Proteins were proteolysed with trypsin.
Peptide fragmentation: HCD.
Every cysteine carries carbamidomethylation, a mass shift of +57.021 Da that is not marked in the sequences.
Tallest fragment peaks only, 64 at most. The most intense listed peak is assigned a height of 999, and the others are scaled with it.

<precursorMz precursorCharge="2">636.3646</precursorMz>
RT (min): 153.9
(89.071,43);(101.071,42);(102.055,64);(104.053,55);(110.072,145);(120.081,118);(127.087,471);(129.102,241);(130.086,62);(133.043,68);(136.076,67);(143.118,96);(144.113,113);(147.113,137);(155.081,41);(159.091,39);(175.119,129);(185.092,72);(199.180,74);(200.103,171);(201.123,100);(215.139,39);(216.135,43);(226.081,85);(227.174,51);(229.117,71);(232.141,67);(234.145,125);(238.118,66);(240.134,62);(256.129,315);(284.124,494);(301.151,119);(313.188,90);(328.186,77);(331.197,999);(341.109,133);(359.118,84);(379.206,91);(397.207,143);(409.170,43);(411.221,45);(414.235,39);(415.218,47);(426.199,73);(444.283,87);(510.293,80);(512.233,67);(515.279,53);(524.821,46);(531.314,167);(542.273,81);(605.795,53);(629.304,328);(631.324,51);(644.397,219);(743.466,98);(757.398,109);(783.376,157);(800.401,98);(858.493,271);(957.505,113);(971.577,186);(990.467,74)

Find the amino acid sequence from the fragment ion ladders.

The precursor's neutral mass is 1270.715 Da, given m/z 636.3646 and charge 2+.

Starting from water plus a proton (19.018), the y series reads from the C-terminus:
y1 147.113: +128.095 = K
y2 234.145: +87.032 = S
y3 331.197: +97.052 = P
y4 444.283: +113.086 = L/I
y5 531.314: +87.031 = S
y6 644.397: +113.083 = L/I
y7 743.466: +99.069 = V
y8 858.493: +115.027 = D
y9 971.577: +113.084 = L/I
From the last y ion up to MH+: 300.14 = residues not identified by this step

b series read N-terminus first; origin at a proton (1.007):
b? 301.151: +300.144 = residues not identified by this step
b? 414.235: +113.084 = L/I

Combined: [300.144 Da]LDVLSLPSK. These steps give only the mass of each gap. Mass does not tell L from I, so L stands for either.

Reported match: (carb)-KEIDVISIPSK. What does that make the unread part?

(carb)-KE accounts for the 300.144 gap (calc. 300.143).
The peptide's calculated mass is 1270.713 Da.

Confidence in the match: 99%
Labelled peaks:
147.113,y1
234.145,y2
331.197,y3
444.283,y4
531.314,y5
644.397,y6
743.466,y7
858.493,y8
971.577,y9
301.151,b2
414.235,b3
129.102,y1-H2O
130.086,y1-NH3
216.135,y2-H2O
313.188,y3-H2O
284.124,b2-NH3
397.207,b3-NH3
512.233,b4-NH3
144.113,a1
185.092,internal-PS
201.123,internal-IS
229.117,internal-ID
328.186,internal-IDV
415.218,internal-DVIS
102.055,immonium E